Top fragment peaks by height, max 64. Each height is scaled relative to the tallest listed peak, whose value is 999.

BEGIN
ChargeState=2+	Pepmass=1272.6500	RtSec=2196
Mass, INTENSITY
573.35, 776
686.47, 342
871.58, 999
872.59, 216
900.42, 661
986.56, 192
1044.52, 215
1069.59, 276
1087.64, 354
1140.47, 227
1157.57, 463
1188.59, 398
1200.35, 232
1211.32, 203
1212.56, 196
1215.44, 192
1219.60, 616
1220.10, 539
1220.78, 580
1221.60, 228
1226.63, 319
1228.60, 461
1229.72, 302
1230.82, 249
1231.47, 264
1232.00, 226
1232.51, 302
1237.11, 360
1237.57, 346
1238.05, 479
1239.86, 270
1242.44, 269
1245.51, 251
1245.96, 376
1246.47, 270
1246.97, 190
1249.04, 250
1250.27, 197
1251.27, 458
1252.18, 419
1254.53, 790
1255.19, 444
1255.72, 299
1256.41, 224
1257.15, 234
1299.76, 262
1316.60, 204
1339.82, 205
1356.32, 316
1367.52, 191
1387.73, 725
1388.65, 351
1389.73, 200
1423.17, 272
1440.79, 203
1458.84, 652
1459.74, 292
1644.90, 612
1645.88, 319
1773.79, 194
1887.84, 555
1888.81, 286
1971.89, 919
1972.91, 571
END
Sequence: [Carbamidomethyl]-SALQSINEWAAQTTDGKLPEVTK [favoured]
Neutral mass: 2543.285 Da
Peaks accounted for: y5 573.35, y6 686.47, y8 871.58, y8 isotope 872.59, b8 900.42, y9 986.56, y19++ 1044.52, b9-NH3 or y10-H2O 1069.59, y10 1087.64, b10-NH3 1140.47, b10 1157.57, y11 1188.59, b11 1228.60, b11 isotope 1229.72, y12-NH3 1299.76, y12 1316.60, y13 1387.73, y13 isotope 1388.65, y14-H2O 1440.79, y14 1458.84, y14 isotope 1459.74, y15 1644.90, y15 isotope 1645.88, y16 1773.79, y17 1887.84, y17 isotope 1888.81, b18 1971.89, b18 isotope 1972.91

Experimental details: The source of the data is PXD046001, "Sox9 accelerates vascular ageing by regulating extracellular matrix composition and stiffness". The sample under study is from Homo sapiens. Sample details: strain: primary aortic vascular smooth muscle cells; material: decellularized extracellular matrix; genotype: control; cell state: replicatively senescent (late passage). Protease used: trypsin. Measured on Orbitrap Fusion Lumos. Fragment masses are of low resolution, good to about 0.5 m/z.